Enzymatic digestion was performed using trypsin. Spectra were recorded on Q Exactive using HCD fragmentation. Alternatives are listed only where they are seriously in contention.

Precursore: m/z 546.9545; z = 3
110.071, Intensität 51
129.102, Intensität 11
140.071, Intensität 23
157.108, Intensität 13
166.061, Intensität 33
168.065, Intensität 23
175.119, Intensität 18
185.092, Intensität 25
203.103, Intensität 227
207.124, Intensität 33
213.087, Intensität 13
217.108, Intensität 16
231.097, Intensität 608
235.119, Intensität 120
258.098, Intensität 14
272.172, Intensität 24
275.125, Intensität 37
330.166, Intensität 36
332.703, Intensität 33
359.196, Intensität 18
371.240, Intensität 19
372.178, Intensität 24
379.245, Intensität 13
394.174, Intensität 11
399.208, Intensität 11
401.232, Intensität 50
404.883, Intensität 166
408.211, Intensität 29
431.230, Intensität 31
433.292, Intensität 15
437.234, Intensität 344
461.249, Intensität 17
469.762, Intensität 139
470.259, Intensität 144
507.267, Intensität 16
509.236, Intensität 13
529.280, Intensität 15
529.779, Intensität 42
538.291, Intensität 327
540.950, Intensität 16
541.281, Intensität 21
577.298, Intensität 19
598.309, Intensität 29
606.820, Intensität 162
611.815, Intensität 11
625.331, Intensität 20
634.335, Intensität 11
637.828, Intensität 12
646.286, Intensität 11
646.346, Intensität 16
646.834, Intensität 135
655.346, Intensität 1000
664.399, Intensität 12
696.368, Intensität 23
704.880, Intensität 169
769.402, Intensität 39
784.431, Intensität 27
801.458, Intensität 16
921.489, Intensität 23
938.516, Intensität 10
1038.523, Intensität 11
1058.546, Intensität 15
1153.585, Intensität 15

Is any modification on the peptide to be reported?
No, nothing to report.

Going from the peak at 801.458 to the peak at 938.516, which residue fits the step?
With a residue mass of 137.059, histidine (H) matches the gap of 137.058.

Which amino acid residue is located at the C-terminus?
Arginine, written R.

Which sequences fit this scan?
TEVPHHHHHRVPR
Confidence: high, 99%

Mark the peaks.
110.07: immonium H
157.11: y1-H2O
175.12: y1
203.10: a2
207.12: int(PH-CO)
213.09: b2-H2O
231.10: b2
235.12: int(PH)
272.17: y2
275.13: int(HH)
330.17: b3
332.70: y5^2
371.24: y3
372.18: int(PHH)
401.23: y6^2
437.23: y10^3
461.25: y7-NH3^2
469.76: y7^2
470.26: y11^3
509.24: int(PHHH)
529.78: y8-NH3^2
538.29: y8^2
540.95: parent-H2O^3
541.28: parent-NH3^3
598.31: y9-NH3^2
606.82: y9^2
646.83: y10-NH3^2
655.35: y10^2
664.40: y5
696.37: y11-NH3^2
704.88: y11^2
769.40: y12^2
784.43: y6-NH3
801.46: y6
921.49: y7-NH3
938.52: y7
1058.55: y8-NH3